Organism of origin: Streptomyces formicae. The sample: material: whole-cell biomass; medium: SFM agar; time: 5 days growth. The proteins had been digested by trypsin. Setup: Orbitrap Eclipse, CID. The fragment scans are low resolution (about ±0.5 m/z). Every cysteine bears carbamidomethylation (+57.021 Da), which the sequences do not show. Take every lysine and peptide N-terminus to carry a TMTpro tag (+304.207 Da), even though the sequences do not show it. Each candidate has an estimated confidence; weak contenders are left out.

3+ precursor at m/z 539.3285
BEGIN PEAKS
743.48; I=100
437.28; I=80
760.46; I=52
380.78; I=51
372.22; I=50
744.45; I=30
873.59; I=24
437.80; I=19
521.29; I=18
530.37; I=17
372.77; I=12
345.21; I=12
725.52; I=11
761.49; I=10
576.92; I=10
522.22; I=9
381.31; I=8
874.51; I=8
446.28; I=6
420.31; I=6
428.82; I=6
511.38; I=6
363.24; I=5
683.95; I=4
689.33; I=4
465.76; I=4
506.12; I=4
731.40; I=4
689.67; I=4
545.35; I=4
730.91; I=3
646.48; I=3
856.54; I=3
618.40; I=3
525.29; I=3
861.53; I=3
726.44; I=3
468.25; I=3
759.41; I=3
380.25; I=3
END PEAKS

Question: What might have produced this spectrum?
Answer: ELAAALPTVTLGR - firm

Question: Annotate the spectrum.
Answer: [(345.21, "y3"), (372.22, "y7++"), (380.78, "b5++"), (437.28, "b6++"), (446.28, "y4"), (530.37, "b2-NH3"), (545.35, "y5"), (576.92, "b9-H2O++"), (618.40, "b3"), (646.48, "y6"), (683.95, "b11-H2O++"), (689.33, "b4"), (743.48, "y7"), (744.45, "y7 M+1"), (760.46, "b5"), (761.49, "b5 M+1"), (856.54, "y8"), (873.59, "b6"), (874.51, "b6 M+1")]

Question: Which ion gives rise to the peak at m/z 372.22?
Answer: m/z 372.22 represents y7++, namely the last 7 residues (PTVTLGR), charge 2+.

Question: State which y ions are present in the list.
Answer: y3, y4, y5, y6, y7 and y8.